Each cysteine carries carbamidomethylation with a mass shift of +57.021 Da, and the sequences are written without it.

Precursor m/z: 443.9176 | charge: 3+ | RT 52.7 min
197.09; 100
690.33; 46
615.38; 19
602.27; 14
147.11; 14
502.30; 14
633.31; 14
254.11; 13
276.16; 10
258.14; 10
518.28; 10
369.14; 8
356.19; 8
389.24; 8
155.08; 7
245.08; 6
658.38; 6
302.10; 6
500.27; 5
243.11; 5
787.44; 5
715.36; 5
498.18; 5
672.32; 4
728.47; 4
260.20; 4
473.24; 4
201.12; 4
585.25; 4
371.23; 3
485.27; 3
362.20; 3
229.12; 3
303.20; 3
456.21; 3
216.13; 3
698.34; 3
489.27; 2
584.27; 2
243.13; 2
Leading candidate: KSEQELLNQLK
Probability: 0.99
PTMs: none; Elemental formula: C57H100N16O20; Calculated mass: 1328.7300 Da; Intensity explained: 24%; Bonds covered: 7 of 10; Protein match: Vitellogenin (RvY_01073-1, A0A1D1UL42); Residues: 1250-1260; Measured neutral mass: 1328.731 Da; Termini: one end was not made by the enzyme
Ion assignments: 147.11: y1+; 216.13: b2+; 260.20: y2+; 356.19: int. LNQ; 371.23: y3-NH3+; 456.21: b4-NH3+; 473.24: b4+; 485.27: y4-NH3+; 502.30: y4+; 584.27: b5-H2O+; 585.25: b5-NH3+; 615.38: y5+; 698.34: b6-NH3+; 715.36: b6+; 728.47: y6+

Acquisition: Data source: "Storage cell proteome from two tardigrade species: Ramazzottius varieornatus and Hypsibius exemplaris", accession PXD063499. The study covers Ramazzottius varieornatus and Hypsibius exemplaris. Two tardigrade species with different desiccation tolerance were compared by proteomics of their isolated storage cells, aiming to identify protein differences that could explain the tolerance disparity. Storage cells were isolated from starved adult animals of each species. Proteolysis: trypsin. Acquisition details: instrument Orbitrap Exploris 480, fragmentation HCD.